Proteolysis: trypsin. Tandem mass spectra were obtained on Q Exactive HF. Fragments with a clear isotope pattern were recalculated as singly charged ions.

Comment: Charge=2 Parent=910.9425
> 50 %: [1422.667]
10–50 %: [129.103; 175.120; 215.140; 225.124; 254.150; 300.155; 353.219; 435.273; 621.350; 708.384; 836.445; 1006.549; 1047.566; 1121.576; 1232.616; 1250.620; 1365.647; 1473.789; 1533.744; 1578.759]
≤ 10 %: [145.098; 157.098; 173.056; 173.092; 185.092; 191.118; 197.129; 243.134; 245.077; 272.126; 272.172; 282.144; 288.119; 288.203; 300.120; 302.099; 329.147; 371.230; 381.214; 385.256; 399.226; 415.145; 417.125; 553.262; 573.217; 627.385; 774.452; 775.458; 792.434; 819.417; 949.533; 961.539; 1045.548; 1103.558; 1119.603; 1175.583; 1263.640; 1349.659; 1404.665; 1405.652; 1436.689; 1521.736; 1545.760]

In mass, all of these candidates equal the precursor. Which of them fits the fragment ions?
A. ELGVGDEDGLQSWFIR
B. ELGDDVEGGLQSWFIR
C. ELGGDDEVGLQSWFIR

Answer: A
Matching b and y ions: 17 for A, 12 for B and 13 for C.

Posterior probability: 99%
Identified fragments: [(1422.667, "y12"), (1006.549, "y8"), (1121.576, "y9"), (708.384, "y5"), (836.445, "y6"), (1250.620, "y10"), (300.155, "b3"), (215.140, "a2"), (129.103, "int(GV-28)"), (225.124, "b2-18"), (1365.647, "y11"), (435.273, "y3"), (175.120, "y1"), (1578.759, "y14"), (621.350, "y4"), (1232.616, "y10-18"), (243.134, "b2"), (288.203, "y2"), (949.533, "y7"), (157.098, "int(GV)"), (381.214, "b4-18"), (371.230, "a4"), (282.144, "b3-18"), (819.417, "y6-17"), (1521.736, "y13"), (417.125, "int(GDED)"), (329.147, "int(GVGD)"), (1405.652, "y12-17"), (1103.558, "y9-18"), (302.099, "int(GDE)"), (553.262, "b6-18"), (1404.665, "y12-18"), (245.077, "int(DE)"), (173.056, "int(GD)"), (272.126, "int(VGD)"), (399.226, "b4")]